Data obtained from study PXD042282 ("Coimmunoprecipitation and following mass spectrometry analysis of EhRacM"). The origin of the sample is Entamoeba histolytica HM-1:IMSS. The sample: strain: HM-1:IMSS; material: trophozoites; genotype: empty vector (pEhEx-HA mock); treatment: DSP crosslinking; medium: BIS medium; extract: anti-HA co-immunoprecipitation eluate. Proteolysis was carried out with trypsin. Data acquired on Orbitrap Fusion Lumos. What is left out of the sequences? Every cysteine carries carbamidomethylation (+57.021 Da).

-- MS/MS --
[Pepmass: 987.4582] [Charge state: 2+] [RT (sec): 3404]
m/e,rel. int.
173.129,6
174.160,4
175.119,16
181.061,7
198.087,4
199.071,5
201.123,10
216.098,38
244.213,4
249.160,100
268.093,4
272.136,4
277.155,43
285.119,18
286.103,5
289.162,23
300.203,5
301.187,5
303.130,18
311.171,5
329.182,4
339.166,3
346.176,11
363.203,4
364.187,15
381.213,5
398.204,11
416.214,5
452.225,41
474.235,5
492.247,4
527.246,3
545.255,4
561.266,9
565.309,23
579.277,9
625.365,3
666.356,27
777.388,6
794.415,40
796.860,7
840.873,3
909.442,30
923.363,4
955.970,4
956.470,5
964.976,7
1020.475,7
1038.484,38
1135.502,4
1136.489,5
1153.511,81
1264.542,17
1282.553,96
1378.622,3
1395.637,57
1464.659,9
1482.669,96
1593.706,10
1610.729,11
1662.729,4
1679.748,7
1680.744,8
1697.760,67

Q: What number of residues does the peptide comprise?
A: The peptide has 16 residues.

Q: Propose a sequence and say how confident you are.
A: YISQSLEDEDQTLYNR 0.99

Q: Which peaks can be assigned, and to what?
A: 173.129 int. IS-CO; 175.119 y1; 198.087 int. SQ-H2O; 201.123 int. IS; 216.098 int. SQ; 249.160 a2; 272.136 y2-NH3; 277.155 b2; 285.119 int. SQS-H2O; 289.162 y2; 303.130 int. SQS; 311.171 int. ISQ-H2O; 329.182 int. ISQ; 346.176 b3-H2O; 364.187 b3; 416.214 int. ISQS; 452.225 y3; 474.235 b4-H2O; 492.247 b4; 561.266 b5-H2O; 565.309 y4; 579.277 b5; 666.356 y5; 777.388 y6-NH3; 794.415 y6; 796.860 y13-H2O 2+; 840.873 y14-NH3 2+; 909.442 y7; 1020.475 y8-H2O; 1038.484 y8; 1135.502 y9-H2O; 1136.489 y9-NH3; 1153.511 y9; 1264.542 y10-H2O; 1282.553 y10; 1378.622 y11-NH3; 1395.637 y11; 1464.659 y12-H2O; 1482.669 y12; 1593.706 y13-NH3; 1610.729 y13; 1679.748 y14-H2O; 1680.744 y14-NH3; 1697.760 y14

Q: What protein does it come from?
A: Ras GTPase activating protein, putative (EHI_035800, C4LY07), residues 532 to 547.